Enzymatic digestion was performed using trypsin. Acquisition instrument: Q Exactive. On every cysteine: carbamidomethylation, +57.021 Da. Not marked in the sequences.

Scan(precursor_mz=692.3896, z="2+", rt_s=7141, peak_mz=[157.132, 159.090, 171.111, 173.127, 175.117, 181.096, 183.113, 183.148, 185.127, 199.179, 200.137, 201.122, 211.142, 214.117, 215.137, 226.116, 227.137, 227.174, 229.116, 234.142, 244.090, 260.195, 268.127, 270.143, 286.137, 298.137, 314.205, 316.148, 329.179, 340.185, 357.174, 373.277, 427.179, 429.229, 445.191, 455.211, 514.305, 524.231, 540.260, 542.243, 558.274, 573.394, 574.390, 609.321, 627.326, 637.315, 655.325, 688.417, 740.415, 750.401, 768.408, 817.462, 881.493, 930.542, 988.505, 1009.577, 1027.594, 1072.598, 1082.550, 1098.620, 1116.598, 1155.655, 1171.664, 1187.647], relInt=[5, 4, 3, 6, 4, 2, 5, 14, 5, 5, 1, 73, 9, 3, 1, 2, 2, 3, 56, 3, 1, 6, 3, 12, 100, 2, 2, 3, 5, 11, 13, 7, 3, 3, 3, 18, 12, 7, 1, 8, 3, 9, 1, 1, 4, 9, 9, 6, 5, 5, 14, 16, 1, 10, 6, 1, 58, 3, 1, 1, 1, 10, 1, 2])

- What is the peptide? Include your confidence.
  DLGAPLEDSILIK - near certain, 99%

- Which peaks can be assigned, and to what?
  260.195 [y2], 373.277 [y3], 573.394 [y5], 688.417 [y6], 817.462 [y7], 930.542 [y8], 1027.594 [y9], 514.305 [y9++], 1098.620 [y10], 1155.655 [y11], 229.116 [b2], 286.137 [b3], 357.174 [b4], 1009.577 [y9-H2O], 268.127 [b3-H2O], 201.122 [a2], 329.179 [a4], 171.111 [int(LG)], 183.148 [int(PL-CO)], 199.179 [int(IL-CO)], 211.142 [int(PL)], 226.116 [int(GAP)], 227.174 [int(IL)], 298.137 [int(DSI-H2O)], 314.205 [int(SIL)], 316.148 [int(DSI)], 340.185 [int(PLE)], 429.229 [int(DSIL)], 445.191 [int(LEDS)], 455.211 [int(PLED)], 542.243 [int(PLEDS)], 655.325 [int(PLEDSI)]

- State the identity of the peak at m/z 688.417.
  m/z 688.417 is labelled y6, which refers to the last 6 residues (DSILIK), charge 1+.

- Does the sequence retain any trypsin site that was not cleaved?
  Zero.

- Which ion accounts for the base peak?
  m/z 286.137 is labelled b3, which refers to the first 3 residues (DLG), charge 1+.

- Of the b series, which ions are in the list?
  b2, b3 and b4.